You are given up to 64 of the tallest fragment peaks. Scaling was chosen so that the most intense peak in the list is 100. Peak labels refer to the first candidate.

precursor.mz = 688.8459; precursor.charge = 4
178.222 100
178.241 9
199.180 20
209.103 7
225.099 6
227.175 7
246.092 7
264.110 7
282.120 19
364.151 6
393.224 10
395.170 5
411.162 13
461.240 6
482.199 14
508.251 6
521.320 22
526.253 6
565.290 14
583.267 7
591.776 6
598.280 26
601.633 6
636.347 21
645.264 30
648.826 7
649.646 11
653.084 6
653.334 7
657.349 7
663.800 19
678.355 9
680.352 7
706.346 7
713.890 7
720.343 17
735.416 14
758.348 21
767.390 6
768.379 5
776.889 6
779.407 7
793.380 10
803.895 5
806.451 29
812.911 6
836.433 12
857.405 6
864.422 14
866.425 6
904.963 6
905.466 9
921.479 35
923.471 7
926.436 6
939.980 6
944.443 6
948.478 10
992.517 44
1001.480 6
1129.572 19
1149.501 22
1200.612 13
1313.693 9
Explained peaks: 199.180 (int LL-CO), 209.103 (int AH), 225.099 (int SH), 227.175 (int LL), 246.092 (int NM), 264.110 (b3-H2O), 282.120 (b3), 364.151 (int EAY), 393.224 (int LAHA), 395.170 (int GHEA), 411.162 (b4), 461.240 (y8²⁺), 482.199 (b5), 521.320 (y4), 565.290 (y10²⁺), 598.280 (b11²⁺), 636.347 (y5), 645.264 (b6), 649.646 (b18³⁺), 657.349 (y12²⁺), 663.800 (b12²⁺), 706.346 (b20³⁺), 713.890 (y13²⁺), 720.343 (b13²⁺), 735.416 (y6), 758.348 (b7), 776.889 (b14²⁺), 779.407 (y14²⁺), 803.895 (b15-NH3²⁺), 806.451 (y7), 836.433 (y15²⁺), 857.405 (b8), 904.963 (y16²⁺), 905.466 (y16²⁺+i), 921.479 (y8), 926.436 (b9-H2O), 939.980 (y17-NH3²⁺), 944.443 (b9), 948.478 (y17²⁺), 992.517 (y9), 1129.572 (y10), 1200.612 (y11), 1313.693 (y12)
Sequence: SGHEAYIVSHNMLLAHADAVDAFRK 99%
Modifications: none
Formula: C121H186N36O36S
Theoretical neutral mass: 2751.3551 Da
Cleavages seen: 19 of 24
Measured neutral mass: 2751.354 Da
Order not shown by the fragments: S1-H3, A22-K25

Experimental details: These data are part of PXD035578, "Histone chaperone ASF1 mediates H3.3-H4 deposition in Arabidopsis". Organism of origin: Arabidopsis thaliana. Experimental condition: strain: Col-0; method: IP-MS, 140 min gradient, Orbitrap. The proteins underwent trypsin digestion. Fragment ions were generated by HCD.